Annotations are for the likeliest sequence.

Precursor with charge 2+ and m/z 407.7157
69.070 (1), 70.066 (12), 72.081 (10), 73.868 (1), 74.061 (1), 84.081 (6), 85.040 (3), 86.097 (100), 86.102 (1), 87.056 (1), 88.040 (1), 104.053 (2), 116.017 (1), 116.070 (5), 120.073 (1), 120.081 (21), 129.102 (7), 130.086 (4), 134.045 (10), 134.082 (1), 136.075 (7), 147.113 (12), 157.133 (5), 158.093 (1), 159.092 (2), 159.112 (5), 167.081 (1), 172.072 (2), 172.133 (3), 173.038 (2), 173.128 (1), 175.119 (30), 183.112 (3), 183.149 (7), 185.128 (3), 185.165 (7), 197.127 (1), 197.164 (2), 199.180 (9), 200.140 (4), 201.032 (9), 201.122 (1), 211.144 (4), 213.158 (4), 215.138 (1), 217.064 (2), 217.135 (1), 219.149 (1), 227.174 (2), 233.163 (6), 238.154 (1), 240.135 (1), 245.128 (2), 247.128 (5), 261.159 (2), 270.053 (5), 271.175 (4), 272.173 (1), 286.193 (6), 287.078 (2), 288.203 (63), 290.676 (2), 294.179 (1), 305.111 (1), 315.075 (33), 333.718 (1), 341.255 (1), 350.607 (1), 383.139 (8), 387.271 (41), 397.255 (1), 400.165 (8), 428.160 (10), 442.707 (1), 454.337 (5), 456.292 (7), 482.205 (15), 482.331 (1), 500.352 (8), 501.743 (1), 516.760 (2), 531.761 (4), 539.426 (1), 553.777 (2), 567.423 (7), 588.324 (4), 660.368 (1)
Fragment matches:
72.081: imm V
86.097: imm L/I
87.056: imm N
116.017: a1
158.093: y1-NH3
172.072: internal GN
173.038: a2
175.119: y1
185.165: internal LV-CO
201.032: b2
213.158: internal LV
271.175: y2-NH3
287.078: a3
288.203: y2
315.075: b3
387.271: y3
400.165: a4
428.160: b4
500.352: y4
Best candidate: C[Pyro-carbamidomethyl]GNLVIR (confidence 0.50)
Observed mass: 813.417 Da

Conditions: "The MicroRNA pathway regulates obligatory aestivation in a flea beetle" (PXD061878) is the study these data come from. The sample is from Psylliodes chrysocephalus. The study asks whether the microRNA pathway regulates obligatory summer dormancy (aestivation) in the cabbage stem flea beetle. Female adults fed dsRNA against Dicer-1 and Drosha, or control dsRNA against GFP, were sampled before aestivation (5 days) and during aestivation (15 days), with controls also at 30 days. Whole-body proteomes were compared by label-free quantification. Conditions of this sample: material: whole body, adult females (pool of 4). Digestion enzyme: trypsin. The instrument in this experiment was Q Exactive; ions were fragmented by HCD.